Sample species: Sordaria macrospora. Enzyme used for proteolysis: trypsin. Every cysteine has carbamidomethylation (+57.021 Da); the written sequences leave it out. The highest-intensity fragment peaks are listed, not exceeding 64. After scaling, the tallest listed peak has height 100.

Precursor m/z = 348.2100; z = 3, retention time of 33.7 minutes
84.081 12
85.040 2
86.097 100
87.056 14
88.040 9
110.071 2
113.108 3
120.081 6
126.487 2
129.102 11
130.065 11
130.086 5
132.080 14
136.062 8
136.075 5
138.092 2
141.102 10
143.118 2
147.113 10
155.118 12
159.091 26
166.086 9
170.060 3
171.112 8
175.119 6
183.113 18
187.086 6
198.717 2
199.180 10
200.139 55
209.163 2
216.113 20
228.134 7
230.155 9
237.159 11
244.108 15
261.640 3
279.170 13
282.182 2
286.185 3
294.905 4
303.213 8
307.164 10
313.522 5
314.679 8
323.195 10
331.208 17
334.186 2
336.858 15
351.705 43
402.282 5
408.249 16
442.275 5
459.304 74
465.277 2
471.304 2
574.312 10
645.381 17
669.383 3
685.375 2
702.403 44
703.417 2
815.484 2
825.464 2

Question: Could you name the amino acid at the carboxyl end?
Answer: Lysine (K).

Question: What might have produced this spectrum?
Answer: NLLGWGVRK (confident)

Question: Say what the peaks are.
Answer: 147.113 = y1, 303.213 = y2, 402.282 = y3, 459.304 = y4, 230.155 = y4²⁺, 645.381 = y5, 323.195 = y5²⁺, 702.403 = y6, 351.705 = y6²⁺, 815.484 = y7, 408.249 = y7²⁺, 228.134 = b2, 129.102 = y1-H2O, 130.086 = y1-NH3, 286.185 = y2-NH3, 442.275 = y4-NH3, 314.679 = y5-NH3²⁺, 685.375 = y6-NH3, 87.056 = a1, 200.139 = a2, 143.118 = internal LG-CO, 171.112 = internal LG, 216.113 = internal GW-CO, 244.108 = internal GW, 84.081 = immonium K-NH3, 86.097 = immonium L/I, 159.091 = immonium W

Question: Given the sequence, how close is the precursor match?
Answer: Since the calculated m/z is 348.2101, the error works out to -0.2 ppm.

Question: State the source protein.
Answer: Ubiquitin-like modifier-activating enzyme ATG7 (SMACR_06539, A0A8S8ZXM5), residues 378 to 386; it is shared, with other genes numbering 1.

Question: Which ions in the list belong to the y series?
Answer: y1, y2, y3, y4, y5, y6 and y7.